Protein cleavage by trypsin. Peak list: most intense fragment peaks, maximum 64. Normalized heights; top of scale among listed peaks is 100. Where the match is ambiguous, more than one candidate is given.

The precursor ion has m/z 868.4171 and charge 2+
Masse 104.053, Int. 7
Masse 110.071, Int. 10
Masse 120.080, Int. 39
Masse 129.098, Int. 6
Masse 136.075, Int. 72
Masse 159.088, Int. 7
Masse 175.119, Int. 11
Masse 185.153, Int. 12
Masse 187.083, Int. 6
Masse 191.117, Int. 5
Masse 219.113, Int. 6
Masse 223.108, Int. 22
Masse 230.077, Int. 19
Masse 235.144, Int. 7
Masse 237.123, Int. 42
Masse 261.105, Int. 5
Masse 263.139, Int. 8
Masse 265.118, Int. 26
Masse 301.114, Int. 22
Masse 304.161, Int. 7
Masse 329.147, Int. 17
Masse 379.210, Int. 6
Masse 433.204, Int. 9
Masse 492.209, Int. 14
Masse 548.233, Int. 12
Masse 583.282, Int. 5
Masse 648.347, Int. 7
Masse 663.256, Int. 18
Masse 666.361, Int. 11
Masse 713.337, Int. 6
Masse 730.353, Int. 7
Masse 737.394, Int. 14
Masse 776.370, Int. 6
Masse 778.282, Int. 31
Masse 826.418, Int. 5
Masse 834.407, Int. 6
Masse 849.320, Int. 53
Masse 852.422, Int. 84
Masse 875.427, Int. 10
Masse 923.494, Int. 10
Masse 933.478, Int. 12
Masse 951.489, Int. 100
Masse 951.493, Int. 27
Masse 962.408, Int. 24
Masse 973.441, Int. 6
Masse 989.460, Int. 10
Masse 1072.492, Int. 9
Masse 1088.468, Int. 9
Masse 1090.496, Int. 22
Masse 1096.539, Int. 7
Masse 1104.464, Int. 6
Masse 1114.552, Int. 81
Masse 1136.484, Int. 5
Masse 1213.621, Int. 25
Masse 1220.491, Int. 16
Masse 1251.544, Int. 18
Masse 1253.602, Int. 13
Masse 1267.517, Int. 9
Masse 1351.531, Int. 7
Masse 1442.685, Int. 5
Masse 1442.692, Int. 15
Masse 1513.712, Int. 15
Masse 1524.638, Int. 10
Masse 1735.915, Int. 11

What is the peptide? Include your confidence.
HQLSSLADVYVNDAFG
Certainty: confident

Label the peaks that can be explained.
110.071 is Imm-H; 120.080 is Imm-F; 136.075 is Imm-Y; 191.117 is internal AF-CO; 219.113 is internal AF; 223.108 is y2; 230.077 is internal ND; 235.144 is internal VY-CO; 263.139 is internal VY; 301.114 is internal NDA; 329.147 is internal VND; 379.210 is b3; 492.209 is internal YVND; 648.347 is b6-H2O; 666.361 is b6; 713.337 is b13-NH3 2+; 737.394 is b7; 834.407 is b8-H2O; 852.422 is b8; 923.494 is a9; 933.478 is b9-H2O; 951.489 is b9; 1096.539 is b10-H2O; 1114.552 is b10; 1213.621 is b11; 1442.692 is b13

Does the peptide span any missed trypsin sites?
None present.